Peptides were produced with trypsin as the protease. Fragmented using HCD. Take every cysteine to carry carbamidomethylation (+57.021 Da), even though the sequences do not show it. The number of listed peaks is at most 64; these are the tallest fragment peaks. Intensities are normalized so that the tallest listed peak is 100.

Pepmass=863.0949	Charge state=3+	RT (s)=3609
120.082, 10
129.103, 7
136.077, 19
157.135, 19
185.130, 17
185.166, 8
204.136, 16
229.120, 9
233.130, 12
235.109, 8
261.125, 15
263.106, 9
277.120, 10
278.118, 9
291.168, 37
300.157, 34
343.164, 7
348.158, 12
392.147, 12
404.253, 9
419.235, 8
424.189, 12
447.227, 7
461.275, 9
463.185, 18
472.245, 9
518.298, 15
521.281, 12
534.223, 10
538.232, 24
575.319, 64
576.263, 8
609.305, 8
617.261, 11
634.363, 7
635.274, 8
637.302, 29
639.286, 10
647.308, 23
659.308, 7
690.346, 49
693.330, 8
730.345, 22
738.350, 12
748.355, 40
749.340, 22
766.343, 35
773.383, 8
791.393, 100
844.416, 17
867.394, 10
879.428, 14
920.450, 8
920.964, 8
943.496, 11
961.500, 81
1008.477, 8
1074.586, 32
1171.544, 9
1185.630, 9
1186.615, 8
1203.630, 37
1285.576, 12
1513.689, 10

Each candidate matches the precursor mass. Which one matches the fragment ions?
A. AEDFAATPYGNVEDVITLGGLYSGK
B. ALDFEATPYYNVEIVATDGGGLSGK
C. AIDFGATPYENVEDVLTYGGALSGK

Chosen: B (ALDFEATPYYNVEIVATDGGGLSGK). Series b and y, matched ions: 4 for A, 20 for B and 7 for C.

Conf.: 99%
Fragment assignments:
- 120.08: imm. F
- 129.10: y1-H2O
- 136.08: imm. Y
- 157.14: a2
- 185.13: b2
- 204.14: y2
- 229.12: internal-LD
- 233.13: internal-PY-CO
- 235.11: internal-DF-CO
- 261.13: internal-PY
- 263.11: internal-DF
- 277.12: internal-FE
- 278.12: internal-YN
- 291.17: y3
- 300.16: b3
- 343.16: internal-NVE
- 348.16: internal-FEA
- 392.15: internal-DFE
- 404.25: y4
- 424.19: internal-PYY
- 447.23: b4
- 461.28: y5
- 463.19: internal-DFEA
- 472.25: y11-H2O^2
- 518.30: y6
- 538.23: internal-PYYN
- 575.32: y7
- 637.30: internal-PYYNV
- 647.31: b6
- 690.35: y8
- 730.35: b7-H2O
- 748.36: b7
- 766.34: internal-PYYNVE
- 773.38: y9-H2O
- 791.39: y9
- 844.42: y10-H2O
- 943.50: y11-H2O
- 961.50: y11
- 1008.48: b9
- 1074.59: y12
- 1171.54: b10
- 1203.63: y13
- 1285.58: b11
- 1513.69: b13